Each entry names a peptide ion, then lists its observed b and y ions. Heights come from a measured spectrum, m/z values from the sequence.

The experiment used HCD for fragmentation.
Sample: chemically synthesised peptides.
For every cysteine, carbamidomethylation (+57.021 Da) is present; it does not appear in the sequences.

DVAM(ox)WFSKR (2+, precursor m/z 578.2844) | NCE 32
175.119 Th, 314 y1
215.103 Th, 803 b2
286.140 Th, 571 b3
303.214 Th, 80 y2
362.200 Th, 112 y5^2
390.246 Th, 378 y3
433.175 Th, 185 b4
435.718 Th, 380 y6^2
471.237 Th, 999 y7^2
520.771 Th, 197 y8^2
537.314 Th, 633 y4
619.254 Th, 31 b5
723.394 Th, 988 y5
766.323 Th, 8 b6
870.429 Th, 268 y6
941.466 Th, 437 y7

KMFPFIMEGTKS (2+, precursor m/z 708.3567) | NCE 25
106.050 Th, 8 y1
234.145 Th, 230 y2
260.143 Th, 272 b2
335.193 Th, 33 y3
392.214 Th, 182 y4
407.211 Th, 664 b3
504.264 Th, 32 b4
505.255 Th, 131 y9^2
512.753 Th, 9 b8^2
521.257 Th, 126 y5
541.264 Th, 12 b9^2
578.789 Th, 293 y10^2
591.788 Th, 15 b10^2
651.332 Th, 82 b5
652.297 Th, 244 y6
655.835 Th, 86 b11^2
764.416 Th, 211 b6
765.381 Th, 135 y7
895.457 Th, 103 b7
912.450 Th, 86 y8
1009.502 Th, 999 y9
1024.500 Th, 109 b8
1081.521 Th, 58 b9
1156.571 Th, 563 y10
1182.569 Th, 257 b10
1287.611 Th, 286 y11

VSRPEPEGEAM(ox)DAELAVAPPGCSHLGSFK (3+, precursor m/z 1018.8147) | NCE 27
343.209 Th, 18 b3
438.235 Th, 28 y4
545.261 Th, 24 y10^2
569.304 Th, 26 b5
593.787 Th, 563 y11^2
629.306 Th, 154 y12^2
657.785 Th, 30 b12^2
693.304 Th, 90 b13^2
757.825 Th, 236 b14^2
795.400 Th, 26 b7
814.367 Th, 240 b15^2
849.886 Th, 477 b16^2
899.420 Th, 181 b17^2
934.938 Th, 156 b18^2
935.440 Th, 146 y8
981.464 Th, 36 b9
983.465 Th, 21 b19^2
992.462 Th, 76 y9
1052.501 Th, 24 b10
1060.502 Th, 23 b21^2
1089.515 Th, 125 y10
1186.567 Th, 999 y11
1257.604 Th, 261 y12
1314.563 Th, 30 b12
1356.673 Th, 85 y13
1427.710 Th, 50 y14
1514.643 Th, 20 b14
1540.794 Th, 18 y15
1797.832 Th, 32 b17
1868.870 Th, 71 b18

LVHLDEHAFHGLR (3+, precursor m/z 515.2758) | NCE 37
175.119 Th, 471 y1
213.160 Th, 49 b2
241.645 Th, 404 y4^2
288.203 Th, 44 y2
315.180 Th, 114 y5^2
345.224 Th, 569 y3
350.219 Th, 307 b3
350.698 Th, 115 y6^2
419.228 Th, 372 y7^2
422.719 Th, 137 b7^2
463.303 Th, 40 b4
482.283 Th, 821 y4
483.749 Th, 189 y8^2
541.262 Th, 269 y9^2
578.330 Th, 46 b5
597.804 Th, 508 y10^2
629.352 Th, 999 y5
666.334 Th, 290 y11^2
700.389 Th, 933 y6
707.372 Th, 127 b6
837.448 Th, 215 y7
915.468 Th, 35 b8
966.490 Th, 190 y8
1081.517 Th, 413 y9
1194.601 Th, 211 y10

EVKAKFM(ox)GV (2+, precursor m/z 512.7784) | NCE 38
118.086 Th, 373 y1
175.108 Th, 705 y2
229.118 Th, 142 b2
322.143 Th, 472 y3
352.211 Th, 18 b6^2
398.723 Th, 381 y7^2
428.250 Th, 147 b4
448.257 Th, 66 y8^2
454.239 Th, 208 b8^2
469.212 Th, 310 y4
597.307 Th, 470 y5
668.344 Th, 999 y6
703.414 Th, 48 b6
796.439 Th, 713 y7
895.507 Th, 29 y8
907.471 Th, 40 b8

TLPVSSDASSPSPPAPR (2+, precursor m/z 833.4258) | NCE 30
175.119 Th, 100 y1
215.139 Th, 96 b2
272.172 Th, 97 y2
312.192 Th, 54 b3
537.314 Th, 200 y5
624.346 Th, 87 y6
721.399 Th, 383 y7
726.360 Th, 999 y15^2
808.431 Th, 162 y8
895.463 Th, 206 y9
966.500 Th, 85 y10
1168.559 Th, 168 y12
1255.591 Th, 461 y13
1354.660 Th, 83 y14
1451.713 Th, 211 y15